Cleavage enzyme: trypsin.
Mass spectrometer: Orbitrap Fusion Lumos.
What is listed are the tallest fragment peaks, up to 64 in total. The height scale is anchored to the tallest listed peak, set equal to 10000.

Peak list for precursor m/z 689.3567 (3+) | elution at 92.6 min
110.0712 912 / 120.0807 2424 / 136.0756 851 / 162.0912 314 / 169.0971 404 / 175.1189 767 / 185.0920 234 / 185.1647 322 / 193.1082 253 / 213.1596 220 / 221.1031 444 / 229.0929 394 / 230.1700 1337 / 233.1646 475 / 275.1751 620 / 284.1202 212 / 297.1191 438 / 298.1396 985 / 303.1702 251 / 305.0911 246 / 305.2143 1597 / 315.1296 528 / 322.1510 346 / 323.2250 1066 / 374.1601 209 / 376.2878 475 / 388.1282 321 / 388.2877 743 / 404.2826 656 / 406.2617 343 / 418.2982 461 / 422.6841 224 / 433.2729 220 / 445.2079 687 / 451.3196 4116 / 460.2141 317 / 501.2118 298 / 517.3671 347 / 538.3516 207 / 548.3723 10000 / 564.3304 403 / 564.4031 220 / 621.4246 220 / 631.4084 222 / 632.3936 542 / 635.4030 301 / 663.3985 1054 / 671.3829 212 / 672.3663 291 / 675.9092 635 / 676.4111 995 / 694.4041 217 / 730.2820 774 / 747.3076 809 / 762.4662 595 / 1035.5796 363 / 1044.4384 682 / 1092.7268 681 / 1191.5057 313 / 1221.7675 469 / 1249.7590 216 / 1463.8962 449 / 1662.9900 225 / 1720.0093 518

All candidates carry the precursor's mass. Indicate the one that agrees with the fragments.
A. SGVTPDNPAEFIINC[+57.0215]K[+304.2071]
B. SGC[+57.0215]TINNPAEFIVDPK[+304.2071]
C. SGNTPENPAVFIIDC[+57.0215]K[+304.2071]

The answer is B. Matches among the b and y ions: 1 for A, 8 for B and 1 for C.

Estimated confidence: high, 99%
Peak identities: {"y1": 451.32, "y2": 548.37, "y3": 663.40, "y4": 762.47, "b3": 305.09, "b7": 747.31, "b10": 1044.44, "b11": 1191.51, "b4-H2O": 388.13, "b5-H2O": 501.21, "b7-NH3": 730.28, "PA internal": 169.10, "IV-CO internal": 185.16, "IV internal": 213.16, "NN internal": 229.09, "PAE internal": 298.14, "PAEF internal": 445.21, "imm F": 120.08, "cleaved tag": 305.21}